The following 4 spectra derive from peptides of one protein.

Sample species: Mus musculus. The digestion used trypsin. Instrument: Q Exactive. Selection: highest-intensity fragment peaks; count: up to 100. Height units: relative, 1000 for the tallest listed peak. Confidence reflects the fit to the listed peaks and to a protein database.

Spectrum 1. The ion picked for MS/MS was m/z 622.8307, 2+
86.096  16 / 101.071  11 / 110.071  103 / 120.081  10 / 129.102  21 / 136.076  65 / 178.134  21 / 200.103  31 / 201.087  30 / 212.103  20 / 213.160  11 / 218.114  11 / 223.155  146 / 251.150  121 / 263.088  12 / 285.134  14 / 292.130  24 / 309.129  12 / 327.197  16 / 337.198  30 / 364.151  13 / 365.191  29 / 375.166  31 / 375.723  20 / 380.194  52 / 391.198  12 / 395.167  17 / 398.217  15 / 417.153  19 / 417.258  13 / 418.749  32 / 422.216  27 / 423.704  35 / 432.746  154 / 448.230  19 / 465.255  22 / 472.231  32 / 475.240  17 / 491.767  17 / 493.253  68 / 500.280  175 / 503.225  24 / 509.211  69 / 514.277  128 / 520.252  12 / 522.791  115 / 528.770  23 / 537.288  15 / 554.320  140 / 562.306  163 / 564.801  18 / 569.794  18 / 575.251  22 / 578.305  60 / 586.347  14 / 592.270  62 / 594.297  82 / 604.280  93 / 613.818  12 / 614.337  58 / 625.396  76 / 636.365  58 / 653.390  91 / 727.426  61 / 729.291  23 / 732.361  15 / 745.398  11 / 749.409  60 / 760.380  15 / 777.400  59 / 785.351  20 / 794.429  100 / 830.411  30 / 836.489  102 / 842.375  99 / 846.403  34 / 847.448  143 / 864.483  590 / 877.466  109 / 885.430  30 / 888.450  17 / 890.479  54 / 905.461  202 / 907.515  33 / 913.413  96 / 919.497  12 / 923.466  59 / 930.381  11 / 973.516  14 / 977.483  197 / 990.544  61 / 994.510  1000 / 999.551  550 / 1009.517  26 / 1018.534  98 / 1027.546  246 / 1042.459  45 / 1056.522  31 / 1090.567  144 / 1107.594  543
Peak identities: y(2) (218.114), y(5) (592.270), y(7) (847.448), y(8) (994.510), y(9) (1107.594), b(2) (251.150), b(3) (398.217), b(4) (554.320), b(5) (653.390), b(5)²⁺ (327.197), b(6)²⁺ (375.723), b(7) (864.483), b(7)²⁺ (432.746), b(8) (1027.546), b(8)²⁺ (514.277), b(9)²⁺ (578.305), y(2)-H2O (200.103), y(2)-NH3 (201.087), y(3)-NH3 (364.151), y(5)-NH3 (575.251), y(7)-NH3 (830.411), y(8)-NH3 (977.483), y(9)-NH3 (1090.567), b(4)-NH3 (537.288), b(5)-NH3 (636.365), b(9)-NH3²⁺ (569.794), a(2) (223.155), a(5) (625.396), a(7) (836.489), a(8) (999.551), p-H2O²⁺ (613.818), PN internal (212.103), YQ internal (292.130), PNY internal (375.166), LFR internal (417.258), PNYQ internal (503.225), Imm-L/I (86.096), Imm-Q (101.071), Imm-H (110.071), Imm-F (120.081), Imm-Y (136.076)
Proposed sequence: HLFRVPNYQA
Conf.: near certain, 99%

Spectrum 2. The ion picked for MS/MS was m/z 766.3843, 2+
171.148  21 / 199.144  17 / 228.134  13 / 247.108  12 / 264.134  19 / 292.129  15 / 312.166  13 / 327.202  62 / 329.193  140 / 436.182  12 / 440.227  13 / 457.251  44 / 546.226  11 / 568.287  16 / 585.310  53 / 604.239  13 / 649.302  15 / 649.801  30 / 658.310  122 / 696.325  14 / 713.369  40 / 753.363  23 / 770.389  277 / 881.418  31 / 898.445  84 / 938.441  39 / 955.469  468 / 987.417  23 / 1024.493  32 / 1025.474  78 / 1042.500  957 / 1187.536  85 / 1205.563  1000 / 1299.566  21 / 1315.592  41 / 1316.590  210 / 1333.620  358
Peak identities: y(3) (329.193), y(4) (457.251), y(5) (585.310), y(6) (713.369), y(7) (770.389), y(8) (898.445), y(9) (955.469), y(10) (1042.500), y(11) (1205.563), y(12) (1333.620), b(2) (199.144), b(3) (327.202), y(3)-NH3 (312.166), y(4)-NH3 (440.227), y(5)-NH3 (568.287), y(7)-NH3 (753.363), y(8)-NH3 (881.418), y(9)-NH3 (938.441), y(10)-H2O (1024.493), y(10)-NH3 (1025.474), y(12)-NH3 (1316.590), y(12)-H2O²⁺ (658.310), a(2) (171.148), VQ internal (228.134), QY-CO internal (264.134), QY internal (292.129), QYSG internal (436.182)
Proposed sequence: VVQYSGQGQQQPGR
Conf.: near certain, 99%

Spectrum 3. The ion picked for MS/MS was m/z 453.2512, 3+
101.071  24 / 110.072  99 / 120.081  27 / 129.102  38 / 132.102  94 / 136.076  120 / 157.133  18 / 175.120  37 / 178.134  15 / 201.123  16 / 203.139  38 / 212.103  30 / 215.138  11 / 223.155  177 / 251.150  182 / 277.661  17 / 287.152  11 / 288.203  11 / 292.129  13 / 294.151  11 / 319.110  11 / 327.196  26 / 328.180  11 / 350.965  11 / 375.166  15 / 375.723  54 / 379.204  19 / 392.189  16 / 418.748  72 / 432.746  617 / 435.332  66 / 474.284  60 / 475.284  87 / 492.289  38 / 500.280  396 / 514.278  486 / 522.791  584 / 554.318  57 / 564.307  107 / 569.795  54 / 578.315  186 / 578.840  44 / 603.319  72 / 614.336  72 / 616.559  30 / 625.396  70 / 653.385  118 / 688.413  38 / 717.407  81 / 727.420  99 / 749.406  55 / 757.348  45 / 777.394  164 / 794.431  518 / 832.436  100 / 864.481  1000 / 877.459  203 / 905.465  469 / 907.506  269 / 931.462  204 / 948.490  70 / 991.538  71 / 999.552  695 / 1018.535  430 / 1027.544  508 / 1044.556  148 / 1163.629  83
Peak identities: y(1) (132.102), y(2) (203.139), b(2) (251.150), b(4) (554.318), b(4)²⁺ (277.661), b(5) (653.385), b(5)²⁺ (327.196), b(6)²⁺ (375.723), b(7) (864.481), b(7)²⁺ (432.746), b(8) (1027.544), b(8)²⁺ (514.278), b(9)²⁺ (578.315), b(9)-NH3²⁺ (569.795), a(2) (223.155), a(5) (625.396), a(8) (999.552), PN internal (212.103), YQ internal (292.129), PNY internal (375.166), Imm-Q (101.071), Imm-H (110.072), Imm-F (120.081), Imm-Y (136.076)
Proposed sequence: HLFRVPNYQAL
Conf.: near certain, 99%

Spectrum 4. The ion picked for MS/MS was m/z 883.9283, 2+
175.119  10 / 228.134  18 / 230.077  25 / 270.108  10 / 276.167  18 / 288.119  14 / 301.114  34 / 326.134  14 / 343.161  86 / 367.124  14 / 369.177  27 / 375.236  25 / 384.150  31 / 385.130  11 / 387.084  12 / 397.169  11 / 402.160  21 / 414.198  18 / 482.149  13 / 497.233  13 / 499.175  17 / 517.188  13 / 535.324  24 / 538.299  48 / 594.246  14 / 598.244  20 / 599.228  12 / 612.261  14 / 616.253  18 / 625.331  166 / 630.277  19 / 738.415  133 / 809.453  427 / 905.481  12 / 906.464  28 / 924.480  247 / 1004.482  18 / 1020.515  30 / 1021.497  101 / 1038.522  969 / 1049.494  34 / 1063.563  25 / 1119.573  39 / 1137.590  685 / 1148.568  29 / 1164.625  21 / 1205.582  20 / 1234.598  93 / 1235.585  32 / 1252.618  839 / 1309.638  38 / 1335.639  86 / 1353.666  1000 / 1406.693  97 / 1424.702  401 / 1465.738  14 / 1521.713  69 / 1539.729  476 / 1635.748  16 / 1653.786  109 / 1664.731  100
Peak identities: y(1) (175.119), y(2) (276.167), y(3) (375.236), y(4) (538.299), y(5) (625.331), y(6) (738.415), y(7) (809.453), y(8) (924.480), y(9) (1038.522), y(10) (1137.590), y(11) (1252.618), y(12) (1353.666), y(13) (1424.702), y(14) (1539.729), y(15) (1653.786), b(2) (228.134), b(3) (343.161), b(4) (414.198), b(6) (630.277), y(8)-H2O (906.464), y(9)-H2O (1020.515), y(9)-NH3 (1021.497), y(10)-H2O (1119.573), y(11)-H2O (1234.598), y(11)-NH3 (1235.585), y(13)-H2O (1406.693), y(14)-H2O (1521.713), y(15)-H2O (1635.748), b(3)-NH3 (326.134), b(4)-NH3 (397.169), b(5)-H2O (497.233), b(6)-H2O (612.261), ND internal (230.077), DAT-H2O internal (270.108), DAT internal (288.119), NDA internal (301.114), NDAT internal (402.160)
Proposed sequence: INDATDVNDALSYVTR
Conf.: near certain, 99%

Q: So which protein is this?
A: Collagen alpha-1(VI) chain (Col6a1, Q04857).

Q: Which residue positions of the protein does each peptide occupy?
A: VVQYSGQGQQQPGR (872-885), INDATDVNDALSYVTR (907-922), HLFRVPNYQA (999-1008), HLFRVPNYQAL (999-1009).

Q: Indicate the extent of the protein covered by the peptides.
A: Coverage = 41/1025 residues = 4%.